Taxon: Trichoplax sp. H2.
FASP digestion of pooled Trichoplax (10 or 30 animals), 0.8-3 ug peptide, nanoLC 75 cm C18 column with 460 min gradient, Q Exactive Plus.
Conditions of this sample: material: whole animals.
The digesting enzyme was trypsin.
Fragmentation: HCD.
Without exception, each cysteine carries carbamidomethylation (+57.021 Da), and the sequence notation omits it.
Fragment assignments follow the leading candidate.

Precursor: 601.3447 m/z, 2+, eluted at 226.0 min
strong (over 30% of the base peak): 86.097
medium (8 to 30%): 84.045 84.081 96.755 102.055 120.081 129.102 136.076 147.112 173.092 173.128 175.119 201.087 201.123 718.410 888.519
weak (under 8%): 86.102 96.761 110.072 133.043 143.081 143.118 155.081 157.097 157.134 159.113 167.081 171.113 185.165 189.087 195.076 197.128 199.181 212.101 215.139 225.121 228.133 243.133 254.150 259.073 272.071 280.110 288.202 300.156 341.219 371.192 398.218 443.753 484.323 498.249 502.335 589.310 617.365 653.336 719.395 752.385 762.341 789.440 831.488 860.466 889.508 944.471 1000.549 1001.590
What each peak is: [(175.119, "y(1) +R"), (288.202, "y(2) +I"), (502.335, "y(4) +TL"), (617.365, "y(5) +D"), (718.410, "y(6) +T"), (831.488, "y(7) +I"), (888.519, "y(8) +G"), (1001.590, "y(9) +L"), (201.087, "b(2) +AE"), (371.192, "b(4) +LG"), (484.323, "y(4)-H2O"), (173.092, "a(2)"), (143.118, "int LG-CO"), (171.113, "int LG"), (197.128, "int IT-H2O"), (215.139, "int IT"), (225.121, "int EL-H2O"), (243.133, "int EL"), (300.156, "int ELG"), (84.045, "imm E-H2O"), (86.097, "imm L/I"), (102.055, "imm E")]
Match: AELGITDTLIR, probability 0.99
Calculated mass: 1200.6714 Da; Matched intensity: 55%; Backbone bonds with an ion: 8 of 10; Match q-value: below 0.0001; Residues the ladder does not order: A1-E2, T8-L9